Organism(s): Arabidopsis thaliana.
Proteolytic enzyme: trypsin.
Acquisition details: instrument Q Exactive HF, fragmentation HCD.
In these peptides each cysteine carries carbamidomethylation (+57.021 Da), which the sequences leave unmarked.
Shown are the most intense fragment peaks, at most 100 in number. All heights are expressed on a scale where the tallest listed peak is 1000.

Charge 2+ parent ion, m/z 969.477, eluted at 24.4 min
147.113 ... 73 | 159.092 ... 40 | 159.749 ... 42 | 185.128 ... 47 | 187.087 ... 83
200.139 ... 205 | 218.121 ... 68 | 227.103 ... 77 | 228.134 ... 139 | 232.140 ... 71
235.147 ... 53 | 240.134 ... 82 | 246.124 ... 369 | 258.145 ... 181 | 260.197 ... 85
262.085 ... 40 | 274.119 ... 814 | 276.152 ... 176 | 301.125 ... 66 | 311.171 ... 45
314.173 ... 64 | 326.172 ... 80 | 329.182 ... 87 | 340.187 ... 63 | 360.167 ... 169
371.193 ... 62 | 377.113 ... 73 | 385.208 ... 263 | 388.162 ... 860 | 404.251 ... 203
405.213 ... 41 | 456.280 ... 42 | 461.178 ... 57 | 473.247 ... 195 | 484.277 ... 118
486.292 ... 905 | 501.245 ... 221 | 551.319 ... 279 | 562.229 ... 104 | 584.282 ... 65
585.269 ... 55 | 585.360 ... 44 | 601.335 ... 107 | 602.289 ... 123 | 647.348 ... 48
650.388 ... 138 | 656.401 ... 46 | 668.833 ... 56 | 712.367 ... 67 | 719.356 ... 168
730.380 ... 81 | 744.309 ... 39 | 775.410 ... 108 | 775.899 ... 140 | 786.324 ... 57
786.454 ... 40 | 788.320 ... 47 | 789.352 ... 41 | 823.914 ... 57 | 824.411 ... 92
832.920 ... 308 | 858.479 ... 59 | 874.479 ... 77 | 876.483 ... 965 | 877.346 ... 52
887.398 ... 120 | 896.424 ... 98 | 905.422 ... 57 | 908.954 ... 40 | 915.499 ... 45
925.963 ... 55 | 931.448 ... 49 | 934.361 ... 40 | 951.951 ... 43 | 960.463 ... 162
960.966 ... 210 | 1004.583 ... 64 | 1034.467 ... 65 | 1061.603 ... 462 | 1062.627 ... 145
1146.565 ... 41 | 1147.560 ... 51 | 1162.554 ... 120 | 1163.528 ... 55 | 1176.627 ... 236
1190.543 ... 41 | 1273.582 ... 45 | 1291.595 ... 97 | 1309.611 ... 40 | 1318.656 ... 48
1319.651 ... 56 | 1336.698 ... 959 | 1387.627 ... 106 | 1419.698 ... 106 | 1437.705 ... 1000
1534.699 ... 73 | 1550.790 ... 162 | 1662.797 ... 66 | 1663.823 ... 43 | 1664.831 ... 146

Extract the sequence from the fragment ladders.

Given a precursor m/z of 969.477 and a charge of 2+, the neutral mass equals 1936.939 Da.

y series, C-terminal end first, starting from the mass of water plus a proton (19.018):
y1 147.113: +128.095 = K
y3 404.251: +257.138 = a gap that could be E + K, or R + T
y4 551.319: +147.068 = F
y5 650.388: +99.069 = V
y7 876.483: +226.095 = a gap that could be E + P
y8 1004.583: +128.100 = K
y9 1061.603: +57.020 = G
y10 1176.627: +115.024 = D
y12 1437.705: +261.078 = a gap that could be C(+57.02) + T, or M(+15.99) + N
y13 1550.790: +113.085 = L/I
y14 1664.831: +114.041 = N
Between the last y ion and the whole peptide (MH+): 273.12 = a gap that could be C(+57.02) + L/I, or S + W

Reading from the N-terminal end, the b series starts at a proton (1.007):
b2 274.119: +273.112 = a gap that could be C(+57.02) + L/I, or S + W
b3 388.162: +114.043 = N
b4 501.245: +113.083 = L/I
b5 602.289: +101.044 = T
b7 877.346: +275.057 = a gap that could be C(+57.02) + D
b 1387.627: +510.281 = a gap, left open
b 1534.699: +147.072 = F
b 1662.797: +128.098 = K
Subtract the last b ion from the whole peptide (MH+, less water): 257.14 = a gap that could be E + K, or R + T

Given the precursor mass, the b ion at 602.289 and the y ion at 1176.627 break bonds that are 160.04 apart: C(+57.02)
Given the precursor mass, the b ion at 1662.797 and the y ion at 147.113 break bonds that are 129.04 apart: E

Combined: [273.112]NLTCDGK[226.095]VFKEK. These steps give only the mass of each gap. I and L are not distinguished.

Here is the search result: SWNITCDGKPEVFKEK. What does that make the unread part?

273.112 = SW (calculated 273.111)
226.095 = PE (calculated 226.095)
Calculated mass 1936.935 Da; observed 1936.939 Da.

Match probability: 0.99
Fragment assignments: 147.11 is y(1) | 159.09 is imm(W) | 200.14 is int(NI-CO) | 227.10 is int(PE) | 228.13 is int(NI) | 246.12 is a(2) | 258.15 is y(2)-H2O | 262.09 is int(TC) | 274.12 is b(2) | 311.17 is int(NIT-H2O) | 326.17 is int(PEV) | 329.18 is int(NIT) | 360.17 is a(3) | 377.11 is int(TCD) | 388.16 is b(3) | 404.25 is y(3) | 405.21 is int(FKE) | 461.18 is int(CDGK) | 473.25 is a(4) | 501.25 is b(4) | 551.32 is y(4) | 584.28 is b(5)-H2O | 585.27 is b(5)-NH3 | 601.34 is int(PEVFK) | 602.29 is b(5) | 650.39 is y(5) | 668.83 is y(11)(2+) | 719.36 is y(12)(2+) | 730.38 is int(PEVFKE) | 744.31 is b(6)-H2O | 775.90 is y(13)(2+) | 823.91 is y(14)-H2O(2+) | 824.41 is y(14)-NH3(2+) | 832.92 is y(14)(2+) | 858.48 is y(7)-H2O | 876.48 is y(7) | 877.35 is b(7) | 896.42 is b(15)(2+) | 925.96 is y(15)(2+) | 960.46 is prec-H2O(2+) | 960.97 is prec-NH3(2+) | 1004.58 is y(8) | 1061.60 is y(9) | 1176.63 is y(10) | 1318.66 is y(11)-H2O | 1319.65 is y(11)-H2O isotope | 1387.63 is b(12) | 1419.70 is y(12)-H2O | 1437.71 is y(12) | 1534.70 is b(13) | 1550.79 is y(13) | 1662.80 is b(14) | 1664.83 is y(14)